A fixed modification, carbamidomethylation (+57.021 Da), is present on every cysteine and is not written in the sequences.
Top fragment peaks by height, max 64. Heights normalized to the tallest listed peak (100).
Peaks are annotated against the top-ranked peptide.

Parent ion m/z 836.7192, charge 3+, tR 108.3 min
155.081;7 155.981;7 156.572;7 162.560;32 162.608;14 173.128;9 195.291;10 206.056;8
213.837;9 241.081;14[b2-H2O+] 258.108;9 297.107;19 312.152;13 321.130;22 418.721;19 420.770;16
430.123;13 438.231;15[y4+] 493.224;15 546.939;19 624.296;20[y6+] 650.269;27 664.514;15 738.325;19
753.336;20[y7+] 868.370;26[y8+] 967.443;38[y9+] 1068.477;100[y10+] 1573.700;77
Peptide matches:
* EEVMLEGPQQEAVTVDEADGFSK (prob. 0.90)
PTMs: none
Monoisotopic mass: 2507.1374 Da
Intensity explained: 38%
Backbone bonds with an ion: 6 of 22
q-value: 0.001
From protein: Ankyrin-2b isoform X1 (ank2b, A0A6P6PQP8)
Order not shown by the fragments: E1-V13, A18-D19, G20-K23

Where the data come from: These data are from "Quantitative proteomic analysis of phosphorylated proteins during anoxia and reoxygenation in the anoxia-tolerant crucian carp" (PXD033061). The sample derives from Carassius carassius. Experimental condition: material: brain; extract: phosphopeptides (TiO2 enrichment). The protease here was trypsin. Data were collected on Q Exactive.